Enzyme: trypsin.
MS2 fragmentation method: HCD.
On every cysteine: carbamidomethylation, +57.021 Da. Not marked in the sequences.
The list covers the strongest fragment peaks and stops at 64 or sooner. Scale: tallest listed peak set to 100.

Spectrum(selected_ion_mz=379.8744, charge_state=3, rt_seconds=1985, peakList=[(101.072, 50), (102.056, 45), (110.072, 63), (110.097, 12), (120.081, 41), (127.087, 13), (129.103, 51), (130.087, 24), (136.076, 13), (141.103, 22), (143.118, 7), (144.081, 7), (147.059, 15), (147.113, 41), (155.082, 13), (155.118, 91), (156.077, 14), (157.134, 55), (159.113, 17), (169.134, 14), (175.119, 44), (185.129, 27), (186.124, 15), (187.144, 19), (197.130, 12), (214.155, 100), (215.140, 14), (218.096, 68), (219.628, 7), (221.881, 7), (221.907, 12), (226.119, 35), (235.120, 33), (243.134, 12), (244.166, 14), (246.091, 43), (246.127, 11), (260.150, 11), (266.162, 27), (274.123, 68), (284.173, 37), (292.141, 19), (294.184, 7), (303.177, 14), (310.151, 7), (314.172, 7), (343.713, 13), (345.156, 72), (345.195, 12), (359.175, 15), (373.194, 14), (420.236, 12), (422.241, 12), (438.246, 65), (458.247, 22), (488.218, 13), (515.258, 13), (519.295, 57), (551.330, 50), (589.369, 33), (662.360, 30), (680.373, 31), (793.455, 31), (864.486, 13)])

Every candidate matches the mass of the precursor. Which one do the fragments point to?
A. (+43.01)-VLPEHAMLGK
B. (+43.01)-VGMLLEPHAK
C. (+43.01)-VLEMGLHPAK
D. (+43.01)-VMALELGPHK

Answer D: (+43.01)-VMALELGPHK.

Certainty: very strong
What each peak is: imm E = 102.06, imm H = 110.07, y1-H2O+ = 129.10, y1-NH3+ = 130.09, y1+ = 147.11, y4++ = 219.63, a2+ = 246.13, y2-H2O+ = 266.16, b2+ = 274.12, y2+ = 284.17, internal GPH = 292.14, internal ALE = 314.17, b3+ = 345.16, y4-H2O+ = 420.24, y4+ = 438.25, b4+ = 458.25, y5+ = 551.33, y6-H2O+ = 662.36, y6+ = 680.37, y7+ = 793.46, y8+ = 864.49